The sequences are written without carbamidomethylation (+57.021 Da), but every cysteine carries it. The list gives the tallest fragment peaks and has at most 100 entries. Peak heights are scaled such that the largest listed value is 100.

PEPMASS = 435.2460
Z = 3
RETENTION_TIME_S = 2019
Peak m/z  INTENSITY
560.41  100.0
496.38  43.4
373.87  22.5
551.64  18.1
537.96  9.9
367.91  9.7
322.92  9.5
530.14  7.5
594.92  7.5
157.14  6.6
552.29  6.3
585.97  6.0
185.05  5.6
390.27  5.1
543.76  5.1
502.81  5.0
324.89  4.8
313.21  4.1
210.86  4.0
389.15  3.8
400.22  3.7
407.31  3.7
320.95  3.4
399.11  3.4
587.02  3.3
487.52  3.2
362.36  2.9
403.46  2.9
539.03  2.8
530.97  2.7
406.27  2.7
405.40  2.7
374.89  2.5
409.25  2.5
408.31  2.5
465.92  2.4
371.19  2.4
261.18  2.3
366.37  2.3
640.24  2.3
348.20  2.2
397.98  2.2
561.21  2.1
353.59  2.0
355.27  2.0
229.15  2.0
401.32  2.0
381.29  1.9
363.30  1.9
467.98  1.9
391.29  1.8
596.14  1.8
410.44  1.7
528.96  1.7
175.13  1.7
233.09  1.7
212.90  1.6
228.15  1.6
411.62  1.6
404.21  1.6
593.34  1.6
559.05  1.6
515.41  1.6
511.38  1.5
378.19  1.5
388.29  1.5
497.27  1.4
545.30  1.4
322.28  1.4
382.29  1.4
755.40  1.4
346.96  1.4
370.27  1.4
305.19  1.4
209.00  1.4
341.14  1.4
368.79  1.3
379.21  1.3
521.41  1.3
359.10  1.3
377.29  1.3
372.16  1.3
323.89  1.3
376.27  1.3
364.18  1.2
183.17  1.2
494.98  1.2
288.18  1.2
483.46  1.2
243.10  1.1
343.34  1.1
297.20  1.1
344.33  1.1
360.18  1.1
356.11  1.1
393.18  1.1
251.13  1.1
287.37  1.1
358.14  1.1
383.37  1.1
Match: AIQGNGAVARPHL - 99%
Chemical formula: C56H94N20O16 | Calculated monoisotopic mass: 1302.7157 Da | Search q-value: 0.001 | Protein: Glutamamyl carboxypeptidase (TCDM_07976, V5D9A3) | Residues: 382-394 | Precursor neutral mass: 1302.716 Da
What each peak is:
560.41: y11++
496.38: y10++
373.87: y11+++ or y7-NH3++
551.64: y11-H2O++ or y11-NH3++
185.05: b2+
313.21: b3+

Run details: Source species: Trypanosoma cruzi Dm28c. Sample details: strain: Dm28c; genotype: wild type. Peptides were produced with trypsin as the protease. MS used: LTQ Orbitrap XL ETD. MS2 resolution: low (0.5 m/z tolerance).